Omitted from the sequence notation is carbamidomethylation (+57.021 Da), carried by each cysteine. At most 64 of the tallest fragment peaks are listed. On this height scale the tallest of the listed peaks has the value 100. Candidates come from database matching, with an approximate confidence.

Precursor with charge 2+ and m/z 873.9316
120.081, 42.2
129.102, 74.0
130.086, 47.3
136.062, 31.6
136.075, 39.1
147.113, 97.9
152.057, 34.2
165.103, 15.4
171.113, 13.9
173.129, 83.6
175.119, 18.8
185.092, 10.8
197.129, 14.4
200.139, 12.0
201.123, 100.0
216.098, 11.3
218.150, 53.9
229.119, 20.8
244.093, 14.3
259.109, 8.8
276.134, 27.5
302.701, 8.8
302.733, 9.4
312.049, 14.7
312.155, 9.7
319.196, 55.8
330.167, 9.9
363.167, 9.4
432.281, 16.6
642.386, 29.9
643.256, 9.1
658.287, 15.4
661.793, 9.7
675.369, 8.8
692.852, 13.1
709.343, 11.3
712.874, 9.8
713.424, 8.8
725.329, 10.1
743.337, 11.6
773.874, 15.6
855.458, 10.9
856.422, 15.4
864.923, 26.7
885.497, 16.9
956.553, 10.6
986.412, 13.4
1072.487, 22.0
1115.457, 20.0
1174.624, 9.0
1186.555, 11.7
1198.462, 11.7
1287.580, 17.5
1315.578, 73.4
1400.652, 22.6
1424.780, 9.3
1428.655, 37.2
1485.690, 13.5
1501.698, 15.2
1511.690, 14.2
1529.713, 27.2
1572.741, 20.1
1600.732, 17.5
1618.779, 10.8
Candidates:
#1 SIENEIRDDNELTAK (very strong)
Explained intensity: 62% | Backbone bonds with an ion: 9 of 14 | Protein's organism: Caenorhabditis elegans | Residues the ladder does not order: S1-I2, N4-E5, I6-D9
Matched peaks: y1-H2O+ = 129.102, y1-NH3+ = 130.086, y1+ = 147.113, a2+ = 173.129, y2-H2O+ = 200.139, b2+ = 201.123, int EN-CO = 216.098, y2+ = 218.150, int EN = 244.093, b3-H2O+ = 312.155, y3+ = 319.196, b3+ = 330.167, y4+ = 432.281, b11++ = 658.287, y6+ = 675.369, y12++ = 709.343, y13++ = 773.874, parent-H2O++ = 864.923, b9+ = 1072.487, y10+ = 1174.624, b10+ = 1186.555, a11+ = 1287.580, b11+ = 1315.578, y12-NH3+ = 1400.652, b12+ = 1428.655, b13-H2O+ = 1511.690, b13+ = 1529.713, a14+ = 1572.741, b14+ = 1600.732

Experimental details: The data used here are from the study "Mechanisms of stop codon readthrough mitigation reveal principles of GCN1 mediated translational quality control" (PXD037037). The study covers Caenorhabditis elegans and Homo sapiens. The proteins had been digested by trypsin. Spectra from Q Exactive HF, fragmentation method HCD.